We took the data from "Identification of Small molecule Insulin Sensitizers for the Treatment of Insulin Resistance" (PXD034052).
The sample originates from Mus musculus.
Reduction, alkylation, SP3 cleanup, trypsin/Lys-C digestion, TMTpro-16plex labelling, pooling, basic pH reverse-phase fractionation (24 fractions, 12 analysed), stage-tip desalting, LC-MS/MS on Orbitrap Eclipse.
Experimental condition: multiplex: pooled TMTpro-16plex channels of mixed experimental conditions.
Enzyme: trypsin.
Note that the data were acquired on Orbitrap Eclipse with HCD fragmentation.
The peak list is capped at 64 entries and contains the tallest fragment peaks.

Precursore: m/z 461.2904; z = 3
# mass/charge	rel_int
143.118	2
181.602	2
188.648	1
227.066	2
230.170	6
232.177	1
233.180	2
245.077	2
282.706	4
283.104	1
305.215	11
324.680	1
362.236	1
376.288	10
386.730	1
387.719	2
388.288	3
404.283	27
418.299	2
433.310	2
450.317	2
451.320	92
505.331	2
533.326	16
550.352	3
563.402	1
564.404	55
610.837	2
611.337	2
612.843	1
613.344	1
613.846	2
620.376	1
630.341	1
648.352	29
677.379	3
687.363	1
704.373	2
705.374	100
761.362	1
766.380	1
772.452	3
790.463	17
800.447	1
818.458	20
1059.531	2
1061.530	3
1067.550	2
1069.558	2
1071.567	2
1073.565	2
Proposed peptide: (tmtpro)-VEDGILK(tmtpro)
How sure: 0.90
Other candidates: (tmtpro)-VEDGLIK(tmtpro) (0.05)
The sequence fits with Ile and with Leu.
Formula: C50[13C]14H110N10[15N]4O18; Monoisotopic mass: 1380.8474 Da; Mass error: +1.5 ppm; Cleavages seen: 6 of 6; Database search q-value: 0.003; Order not fixed by the main ion series: none
Identified fragments (best match): 227.066 internal ED-H2O; 245.077 internal ED; 282.706 y2 2+; 305.215 tag ion; 376.288 a1; 404.283 b1; 433.310 y1-H2O; 451.320 y1; 505.331 a2; 533.326 b2; 564.404 y2; 630.341 b3-H2O; 648.352 b3; 677.379 a4; 687.363 b4-H2O; 705.374 b4; 790.463 a5; 800.447 b5-H2O; 818.458 b5